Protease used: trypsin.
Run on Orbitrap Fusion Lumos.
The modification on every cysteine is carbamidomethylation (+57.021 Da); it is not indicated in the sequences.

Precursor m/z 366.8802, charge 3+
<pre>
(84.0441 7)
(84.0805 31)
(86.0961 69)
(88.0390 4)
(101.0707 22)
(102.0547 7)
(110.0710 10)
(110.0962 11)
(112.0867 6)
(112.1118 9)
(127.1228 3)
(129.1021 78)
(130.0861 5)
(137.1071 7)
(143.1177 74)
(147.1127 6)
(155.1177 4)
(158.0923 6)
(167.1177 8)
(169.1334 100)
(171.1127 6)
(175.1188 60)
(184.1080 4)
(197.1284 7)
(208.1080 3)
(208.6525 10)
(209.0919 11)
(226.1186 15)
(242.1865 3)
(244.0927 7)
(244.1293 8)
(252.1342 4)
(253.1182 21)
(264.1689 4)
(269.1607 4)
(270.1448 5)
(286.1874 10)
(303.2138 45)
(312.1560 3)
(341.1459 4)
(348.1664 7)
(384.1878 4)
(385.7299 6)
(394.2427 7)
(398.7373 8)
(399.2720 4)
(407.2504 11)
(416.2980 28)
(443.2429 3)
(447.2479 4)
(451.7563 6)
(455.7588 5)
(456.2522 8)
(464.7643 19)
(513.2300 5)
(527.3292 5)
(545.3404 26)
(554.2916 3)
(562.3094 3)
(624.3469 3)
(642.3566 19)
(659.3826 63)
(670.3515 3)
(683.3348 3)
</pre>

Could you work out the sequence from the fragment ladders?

The neutral mass calculated from the precursor m/z 366.8802 and charge 3+ is 1097.619 Da.

In the y series, reading runs from the C-terminus and begins at water plus a proton (19.018):
y1 175.1188: +156.1010 = R
y2 303.2138: +128.0950 = K
y3 416.2980: +113.0842 = L/I
y4 545.3404: +129.0424 = E
y5 659.3826: +114.0422 = N
How far from the last y ion to MH+? 439.24 = a gap that this step does not resolve

b ions in order from the N-terminus, measured from a proton (1.007):
b1 84.0441: +83.0368 = G with the terminal +26.02
b2 197.1284: +113.0843 = L/I
b3 312.1560: +115.0276 = D
b5 554.2916: +242.1356 = a gap consistent with E + L/I, or K + N
b6 683.3348: +129.0432 = E
Difference between MH+ less water and the last b ion: 397.28 = a gap that this step does not resolve

Across the two ladders, b 312.1560 to the complement of y 659.3826: 128.09 = K

[+26.0157]-GIDKNEIKR, calculated mass 1097.619 Da, is the peptide that was matched. The mass differences alone cannot distinguish L from I.

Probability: 85%
Fragment matches: 84.04 (b1) | 84.08 (K-NH3 immonium) | 86.10 (L/I immonium) | 88.04 (D immonium) | 102.05 (E immonium) | 112.09 (R-NH3 immonium) | 158.09 (y1-NH3) | 169.13 (a2) | 175.12 (y1) | 197.13 (b2) | 208.65 (y3²⁺) | 242.19 (internal IK) | 244.09 (internal NE) | 244.13 (internal DK) | 264.17 (y4-H2O²⁺) | 286.19 (y2-NH3) | 303.21 (y2) | 312.16 (b3) | 385.73 (y6-NH3²⁺) | 394.24 (y6²⁺) | 399.27 (y3-NH3) | 416.30 (y3) | 443.24 (y7-NH3²⁺) | 451.76 (y7²⁺) | 527.33 (y4-H2O) | 545.34 (y4) | 554.29 (b5) | 642.36 (y5-NH3) | 659.38 (y5) | 683.33 (b6)